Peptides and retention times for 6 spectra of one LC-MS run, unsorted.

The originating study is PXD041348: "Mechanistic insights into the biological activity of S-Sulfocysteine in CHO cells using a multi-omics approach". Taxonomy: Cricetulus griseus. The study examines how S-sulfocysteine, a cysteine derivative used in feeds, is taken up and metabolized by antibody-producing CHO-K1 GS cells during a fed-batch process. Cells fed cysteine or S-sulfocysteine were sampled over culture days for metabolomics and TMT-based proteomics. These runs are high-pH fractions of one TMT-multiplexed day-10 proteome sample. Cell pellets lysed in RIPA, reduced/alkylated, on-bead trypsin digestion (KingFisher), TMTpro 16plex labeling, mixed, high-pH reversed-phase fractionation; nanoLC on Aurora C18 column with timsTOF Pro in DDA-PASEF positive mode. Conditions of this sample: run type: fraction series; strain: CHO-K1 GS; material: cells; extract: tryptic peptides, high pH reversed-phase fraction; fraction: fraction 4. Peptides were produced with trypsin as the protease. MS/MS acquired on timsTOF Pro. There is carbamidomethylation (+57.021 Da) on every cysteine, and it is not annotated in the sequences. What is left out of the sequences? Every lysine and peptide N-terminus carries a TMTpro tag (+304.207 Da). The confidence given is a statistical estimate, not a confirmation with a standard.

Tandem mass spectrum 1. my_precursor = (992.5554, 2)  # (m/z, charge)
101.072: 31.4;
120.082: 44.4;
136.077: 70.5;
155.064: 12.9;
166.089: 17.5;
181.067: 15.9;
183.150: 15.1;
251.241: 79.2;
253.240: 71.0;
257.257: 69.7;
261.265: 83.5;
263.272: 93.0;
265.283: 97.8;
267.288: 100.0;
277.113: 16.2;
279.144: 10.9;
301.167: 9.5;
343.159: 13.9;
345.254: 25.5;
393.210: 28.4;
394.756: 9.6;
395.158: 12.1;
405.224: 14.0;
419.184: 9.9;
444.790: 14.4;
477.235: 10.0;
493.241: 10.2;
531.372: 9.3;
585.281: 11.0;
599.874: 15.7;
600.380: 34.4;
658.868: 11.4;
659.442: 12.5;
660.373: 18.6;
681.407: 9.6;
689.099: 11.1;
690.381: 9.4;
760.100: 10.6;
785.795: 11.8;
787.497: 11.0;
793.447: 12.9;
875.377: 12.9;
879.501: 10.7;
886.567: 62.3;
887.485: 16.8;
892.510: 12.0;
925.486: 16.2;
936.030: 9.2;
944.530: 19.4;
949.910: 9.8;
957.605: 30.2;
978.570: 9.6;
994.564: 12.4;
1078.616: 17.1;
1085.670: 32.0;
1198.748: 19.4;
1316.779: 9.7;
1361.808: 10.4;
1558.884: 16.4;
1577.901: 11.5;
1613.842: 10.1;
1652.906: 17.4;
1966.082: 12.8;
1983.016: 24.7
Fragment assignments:
* 136.077 = immonium Y
* 886.567 = b5
* 120.082 = immonium F
* 1085.670 = b7
* 101.072 = immonium Q
* 957.605 = b6
* 1198.748 = b8
* 166.089 = y1
* 1558.884 = b11-H2O
* 659.442 = b3
* 787.497 = b4
* 1361.808 = b9
* 477.235 = y4-H2O
Match: LLQQVAQIYQSIEF 0.99
RT: 176.1 min

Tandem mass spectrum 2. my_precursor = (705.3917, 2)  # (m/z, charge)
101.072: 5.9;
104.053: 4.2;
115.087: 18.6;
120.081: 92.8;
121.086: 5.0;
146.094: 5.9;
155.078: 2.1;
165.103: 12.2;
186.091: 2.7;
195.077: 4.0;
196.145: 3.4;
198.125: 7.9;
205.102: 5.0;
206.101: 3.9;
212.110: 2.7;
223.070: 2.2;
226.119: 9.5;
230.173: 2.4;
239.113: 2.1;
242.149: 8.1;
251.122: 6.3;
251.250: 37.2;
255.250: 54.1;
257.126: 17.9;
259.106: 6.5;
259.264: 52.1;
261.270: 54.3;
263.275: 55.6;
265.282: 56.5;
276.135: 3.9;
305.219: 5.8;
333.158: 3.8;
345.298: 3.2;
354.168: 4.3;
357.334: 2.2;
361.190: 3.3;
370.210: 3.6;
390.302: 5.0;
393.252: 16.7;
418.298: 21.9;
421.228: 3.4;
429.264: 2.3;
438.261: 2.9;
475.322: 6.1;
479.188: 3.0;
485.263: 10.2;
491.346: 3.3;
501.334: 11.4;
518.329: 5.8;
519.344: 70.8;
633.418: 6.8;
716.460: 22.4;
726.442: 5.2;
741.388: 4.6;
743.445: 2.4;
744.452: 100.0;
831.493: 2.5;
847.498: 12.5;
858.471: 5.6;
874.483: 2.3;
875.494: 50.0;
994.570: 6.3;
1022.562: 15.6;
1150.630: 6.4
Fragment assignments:
* 744.452 = b4
* 120.081 = immonium F
* 519.344 = b2
* 875.494 = b5
* 716.460 = a4
* 418.298 = b1
* 1022.562 = b6
* 847.498 = a5
* 501.334 = b2-H2O
* 226.119 = int PQ
* 242.149 = y2-H2O
* 198.125 = int PQ-CO
* 1150.630 = b7
* 994.570 = a6
* 101.072 = immonium Q
* 858.471 = b5-NH3
* 726.442 = b4-H2O
* 121.086 = immonium F iso1
* 390.302 = a1
* 104.053 = immonium M
* 276.135 = int FQ
* 370.210 = y3-H2O
* 491.346 = a2
Match: LTPQMFQQL 0.98
RT: 149.2 min

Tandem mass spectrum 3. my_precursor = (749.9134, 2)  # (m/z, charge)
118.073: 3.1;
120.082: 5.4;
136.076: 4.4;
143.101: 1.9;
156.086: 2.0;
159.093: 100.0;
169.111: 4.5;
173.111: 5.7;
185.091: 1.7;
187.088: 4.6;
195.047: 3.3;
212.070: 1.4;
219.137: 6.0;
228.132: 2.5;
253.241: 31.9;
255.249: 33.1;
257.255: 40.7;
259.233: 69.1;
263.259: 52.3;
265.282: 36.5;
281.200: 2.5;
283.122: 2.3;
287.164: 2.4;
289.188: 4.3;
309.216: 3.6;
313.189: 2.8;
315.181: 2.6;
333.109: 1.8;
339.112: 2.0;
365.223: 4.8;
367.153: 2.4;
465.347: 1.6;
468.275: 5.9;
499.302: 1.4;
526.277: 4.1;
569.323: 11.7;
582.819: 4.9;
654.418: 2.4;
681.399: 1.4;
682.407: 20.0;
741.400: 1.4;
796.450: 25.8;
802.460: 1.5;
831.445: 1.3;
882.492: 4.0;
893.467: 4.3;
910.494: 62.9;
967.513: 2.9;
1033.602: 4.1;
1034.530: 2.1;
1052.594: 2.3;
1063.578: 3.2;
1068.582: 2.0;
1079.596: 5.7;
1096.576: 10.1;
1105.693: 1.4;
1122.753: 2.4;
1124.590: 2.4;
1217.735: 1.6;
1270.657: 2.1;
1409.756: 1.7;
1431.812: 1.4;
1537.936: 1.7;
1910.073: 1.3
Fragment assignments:
* 159.093 = immonium W
* 910.494 = b5
* 796.450 = b4
* 682.407 = b3
* 569.323 = b2
* 1096.576 = b6
* 468.275 = b1
* 136.076 = immonium Y
* 893.467 = b5-NH3
* 882.492 = a5
* 654.418 = a3
* 1068.582 = a6
* 741.400 = prec-NH3++
Match: YTLNNWLATV 0.99
RT: 166.0 min

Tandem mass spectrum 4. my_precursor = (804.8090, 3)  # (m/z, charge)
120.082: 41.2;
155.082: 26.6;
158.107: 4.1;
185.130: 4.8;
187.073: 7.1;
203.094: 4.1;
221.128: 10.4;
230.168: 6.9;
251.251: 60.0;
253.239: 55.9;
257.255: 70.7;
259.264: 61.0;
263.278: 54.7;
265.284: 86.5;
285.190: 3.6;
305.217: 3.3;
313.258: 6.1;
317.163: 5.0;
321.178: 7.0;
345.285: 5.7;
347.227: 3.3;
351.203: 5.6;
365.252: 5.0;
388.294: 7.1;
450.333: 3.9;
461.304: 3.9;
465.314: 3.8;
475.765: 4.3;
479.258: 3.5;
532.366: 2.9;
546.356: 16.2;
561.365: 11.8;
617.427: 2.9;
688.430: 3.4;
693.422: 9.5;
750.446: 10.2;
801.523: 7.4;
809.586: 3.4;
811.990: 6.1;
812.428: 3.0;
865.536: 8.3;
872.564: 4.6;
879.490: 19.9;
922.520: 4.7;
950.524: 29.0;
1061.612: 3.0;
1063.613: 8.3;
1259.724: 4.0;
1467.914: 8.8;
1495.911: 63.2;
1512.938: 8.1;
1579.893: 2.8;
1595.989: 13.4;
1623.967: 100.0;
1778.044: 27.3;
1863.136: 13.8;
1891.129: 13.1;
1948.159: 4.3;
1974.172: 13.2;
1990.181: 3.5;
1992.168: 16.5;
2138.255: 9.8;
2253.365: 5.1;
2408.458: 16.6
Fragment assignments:
* 1623.967 = b9
* 1495.911 = b8
* 120.082 = immonium F
* 950.524 = b6
* 1778.044 = b11
* 879.490 = b5
* 1992.168 = b13
* 546.356 = b2
* 1863.136 = a12
* 1974.172 = b13-H2O
* 1891.129 = b12
* 750.446 = b4
* 693.422 = b3
* 1467.914 = a8
* 1063.613 = b7
* 1061.612 = b14-NH3++
* 617.427 = int AIK
Match: QIFGEAIKQPGITFIAA 0.99
RT: 155.6 min

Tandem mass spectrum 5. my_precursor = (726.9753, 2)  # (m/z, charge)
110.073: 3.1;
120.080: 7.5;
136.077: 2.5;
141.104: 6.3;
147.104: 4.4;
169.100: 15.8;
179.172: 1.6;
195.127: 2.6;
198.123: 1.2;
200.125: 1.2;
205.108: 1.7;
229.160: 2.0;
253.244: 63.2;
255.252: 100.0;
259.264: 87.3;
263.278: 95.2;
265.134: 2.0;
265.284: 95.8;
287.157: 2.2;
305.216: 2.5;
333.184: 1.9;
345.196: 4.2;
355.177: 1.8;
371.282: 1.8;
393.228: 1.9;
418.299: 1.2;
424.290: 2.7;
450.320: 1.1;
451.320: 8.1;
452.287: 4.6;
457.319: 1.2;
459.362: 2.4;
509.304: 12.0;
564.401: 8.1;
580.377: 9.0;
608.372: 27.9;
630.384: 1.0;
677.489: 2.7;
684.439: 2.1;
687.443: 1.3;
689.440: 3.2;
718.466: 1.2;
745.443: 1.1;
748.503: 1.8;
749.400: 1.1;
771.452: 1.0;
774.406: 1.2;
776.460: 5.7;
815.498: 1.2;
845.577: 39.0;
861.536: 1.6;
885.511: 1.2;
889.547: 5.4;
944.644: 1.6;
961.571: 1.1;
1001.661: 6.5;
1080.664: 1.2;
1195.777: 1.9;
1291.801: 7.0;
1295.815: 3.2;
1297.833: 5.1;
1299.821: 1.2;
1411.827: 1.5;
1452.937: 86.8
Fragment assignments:
* 1452.937 = prec
* 845.577 = y5
* 608.372 = b3
* 509.304 = b2
* 580.377 = a3
* 564.401 = y2
* 451.320 = y1
* 120.080 = immonium F
* 1001.661 = y7
* 776.460 = b5
* 889.547 = b6
* 452.287 = b1
* 677.489 = y3
* 424.290 = a1
* 305.216 = tag ion
* 944.644 = y6
* 718.466 = prec-NH3++
Match: FGVPAILK 0.98
RT: 133.6 min

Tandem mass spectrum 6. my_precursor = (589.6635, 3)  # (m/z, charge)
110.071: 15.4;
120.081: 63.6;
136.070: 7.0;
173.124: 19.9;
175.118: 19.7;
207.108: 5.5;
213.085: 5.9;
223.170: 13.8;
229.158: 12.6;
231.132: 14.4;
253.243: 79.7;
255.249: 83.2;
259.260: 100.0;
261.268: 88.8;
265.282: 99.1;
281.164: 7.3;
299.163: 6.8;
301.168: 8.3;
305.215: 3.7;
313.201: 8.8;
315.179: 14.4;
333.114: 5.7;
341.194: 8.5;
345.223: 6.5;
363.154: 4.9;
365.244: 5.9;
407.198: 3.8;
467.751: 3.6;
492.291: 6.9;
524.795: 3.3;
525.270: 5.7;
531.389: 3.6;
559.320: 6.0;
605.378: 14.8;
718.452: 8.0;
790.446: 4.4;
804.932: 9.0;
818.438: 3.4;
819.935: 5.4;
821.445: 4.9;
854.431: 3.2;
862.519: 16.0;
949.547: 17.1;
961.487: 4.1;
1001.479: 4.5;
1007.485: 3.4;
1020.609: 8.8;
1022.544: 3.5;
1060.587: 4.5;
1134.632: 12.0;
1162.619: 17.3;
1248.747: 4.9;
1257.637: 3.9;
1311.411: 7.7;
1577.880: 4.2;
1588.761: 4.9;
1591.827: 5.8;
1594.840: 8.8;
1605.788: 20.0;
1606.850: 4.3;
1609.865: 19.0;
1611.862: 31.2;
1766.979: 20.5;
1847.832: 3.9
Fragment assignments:
* 120.081 = immonium F
* 1766.979 = prec
* 175.118 = y1
* 1162.619 = b8
* 949.547 = y9
* 862.519 = y8
* 605.378 = y5
* 718.452 = y6
* 492.291 = y4
* 345.223 = y3
* 559.320 = b2-NH3
* 525.270 = b7++
* 1060.587 = y10-NH3
* 790.446 = a4
* 305.215 = tag ion
* 818.438 = b4
Match: RDNQSGSLLFIGR 0.99
RT: 88.8 min